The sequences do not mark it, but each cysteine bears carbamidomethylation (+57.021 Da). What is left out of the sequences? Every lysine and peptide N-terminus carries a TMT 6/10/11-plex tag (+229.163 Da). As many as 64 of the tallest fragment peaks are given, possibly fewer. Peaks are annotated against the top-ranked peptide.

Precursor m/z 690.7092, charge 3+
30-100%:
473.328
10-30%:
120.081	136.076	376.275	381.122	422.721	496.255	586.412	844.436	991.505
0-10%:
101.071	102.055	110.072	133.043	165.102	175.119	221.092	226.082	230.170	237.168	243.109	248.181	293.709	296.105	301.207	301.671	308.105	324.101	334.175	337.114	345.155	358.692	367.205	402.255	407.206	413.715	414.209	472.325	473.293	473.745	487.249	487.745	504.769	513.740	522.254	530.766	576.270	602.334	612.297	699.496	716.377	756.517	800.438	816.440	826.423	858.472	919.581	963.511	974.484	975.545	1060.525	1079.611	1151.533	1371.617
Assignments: y1 376.275 | y2 473.328 | y2++ 237.168 | y3 586.412 | y3++ 293.709 | y4 699.496 | y5 756.517 | y6 919.581 | y7 1079.611 | b1 301.207 | b2 402.255 | b3 473.293 | b4 602.334 | b5 716.377 | b6 844.436 | b7 991.505 | b8 1151.533 | b10 1371.617 | b6-H2O 826.423 | b7-NH3 974.484 | a6 816.440 | a7 963.511 | int(YG) 221.092 | int(NQ) 243.109 | int(CY-CO) 296.105 | int(FC) 308.105 | int(CY) 324.101 | int(YGL) 334.175 | int(CYG) 381.122 | immonium Q 101.071 | immonium E 102.055 | immonium F 120.081 | immonium C(cam) 133.043 | immonium Y 136.076 | tag ion 230.170
Likeliest peptide: ATAENQFCYGLLPK
Confidence: almost certain, 99%
Modifications: only the fixed ones | Theoretical neutral mass: 2069.1021 Da | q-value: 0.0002 | Species: Oceanidesulfovibrio marinus | Observed mass: 2069.106 Da

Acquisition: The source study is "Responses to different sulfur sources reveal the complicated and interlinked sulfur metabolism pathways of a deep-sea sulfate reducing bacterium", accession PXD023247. The sample originates from Oceanidesulfovibrio marinus. Conditions of this sample: run type: fraction series; strain: CS1; material: cells. Protease: trypsin. Recorded with HCD fragmentation (instrument: Q Exactive Plus).